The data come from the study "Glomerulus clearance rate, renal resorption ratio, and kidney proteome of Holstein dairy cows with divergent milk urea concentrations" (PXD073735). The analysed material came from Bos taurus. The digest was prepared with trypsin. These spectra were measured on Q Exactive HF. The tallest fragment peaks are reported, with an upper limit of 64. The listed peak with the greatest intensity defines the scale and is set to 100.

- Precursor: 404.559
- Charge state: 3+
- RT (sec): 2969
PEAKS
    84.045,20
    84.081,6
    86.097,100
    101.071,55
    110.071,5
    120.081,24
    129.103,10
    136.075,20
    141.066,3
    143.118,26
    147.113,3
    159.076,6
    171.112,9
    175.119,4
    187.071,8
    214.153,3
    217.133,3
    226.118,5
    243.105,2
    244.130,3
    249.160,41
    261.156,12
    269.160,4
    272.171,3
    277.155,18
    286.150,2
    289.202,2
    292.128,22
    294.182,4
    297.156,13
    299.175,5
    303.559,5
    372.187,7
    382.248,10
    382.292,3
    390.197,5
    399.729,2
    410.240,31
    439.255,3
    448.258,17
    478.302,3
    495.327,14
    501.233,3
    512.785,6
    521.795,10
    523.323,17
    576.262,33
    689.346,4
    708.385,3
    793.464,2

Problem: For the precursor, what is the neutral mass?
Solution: (m/z − 1.00728) × 3 = 1210.655 Da.

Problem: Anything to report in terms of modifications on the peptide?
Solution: No reportable modification.

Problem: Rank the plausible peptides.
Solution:
- LPAGALLGEENK [99%]

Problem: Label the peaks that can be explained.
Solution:
86.10	immonium L/I
576.26	y5
410.24	b5
84.05	immonium E-H2O
523.32	b6
495.33	a6
297.16	int. PAGA
261.16	y2
129.10	y1-H2O
382.25	a5
372.19	y3-H2O
84.08	immonium K-NH3
226.12	int. PAG
390.20	y3
689.35	y6
244.13	y2-NH3
501.23	y4-H2O
147.11	y1